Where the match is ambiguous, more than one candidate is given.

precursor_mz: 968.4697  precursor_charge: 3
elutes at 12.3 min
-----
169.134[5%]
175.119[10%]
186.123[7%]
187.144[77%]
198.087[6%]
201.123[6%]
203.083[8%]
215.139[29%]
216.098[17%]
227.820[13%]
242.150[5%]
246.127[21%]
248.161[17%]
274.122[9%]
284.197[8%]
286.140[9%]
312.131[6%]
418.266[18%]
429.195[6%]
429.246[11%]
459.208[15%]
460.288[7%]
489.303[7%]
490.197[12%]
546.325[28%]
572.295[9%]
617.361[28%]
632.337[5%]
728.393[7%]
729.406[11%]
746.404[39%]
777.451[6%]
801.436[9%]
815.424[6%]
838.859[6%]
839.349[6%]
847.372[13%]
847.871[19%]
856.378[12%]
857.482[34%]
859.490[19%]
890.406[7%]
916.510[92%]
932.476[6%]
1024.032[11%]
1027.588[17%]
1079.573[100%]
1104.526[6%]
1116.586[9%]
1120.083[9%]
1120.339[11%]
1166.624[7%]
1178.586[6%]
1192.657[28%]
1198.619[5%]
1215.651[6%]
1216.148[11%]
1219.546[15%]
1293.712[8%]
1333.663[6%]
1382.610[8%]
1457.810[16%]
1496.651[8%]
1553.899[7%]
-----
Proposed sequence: TIEDLKTMGDDYNNTLYGIEAGAGLTK - 99%
Modifications: none
Chemical formula: C125H199N31O46S
Precursor error: -1.2 ppm
Share of listed intensity explained: 66%
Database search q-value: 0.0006
Precursor neutral mass: 2902.387 Da
Fragment annotation:
a2	187.14
int NT-H2O	198.09
y4-NH3^2+	201.12
b2	215.14
int NT	216.10
int AGL	242.15
y2	248.16
y4	418.27
b4	459.21
y5	489.30
y6	546.33
b5	572.30
y7	617.36
y8-H2O	728.39
y8	746.40
b7	801.44
b15-H2O^2+	847.37
b15-NH3^2+	847.87
b15^2+	856.38
y9	859.49
y10	916.51
b8	932.48
y11	1079.57
b10	1104.53
y12	1192.66
b11	1219.55
y13	1293.71
b12	1382.61
b13	1496.65

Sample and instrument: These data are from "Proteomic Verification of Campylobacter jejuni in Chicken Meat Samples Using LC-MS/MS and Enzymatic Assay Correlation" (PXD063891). Colonies lysed in urea or SDS loading buffer with heat, short SDS-PAGE stacking into one band, in-gel trypsin digestion, desalting; nanoLC C18 20-min gradient, Orbitrap Exploris 240 positive mode DDA. Conditions of this sample: material: bacterial colonies isolated from retail chicken meat; medium: selective agar, microaerobic, 37 °C; extract: whole-cell lysate, in-gel trypsin digest. Digestion was done with trypsin. Mass spectrometer used: Orbitrap Exploris 240.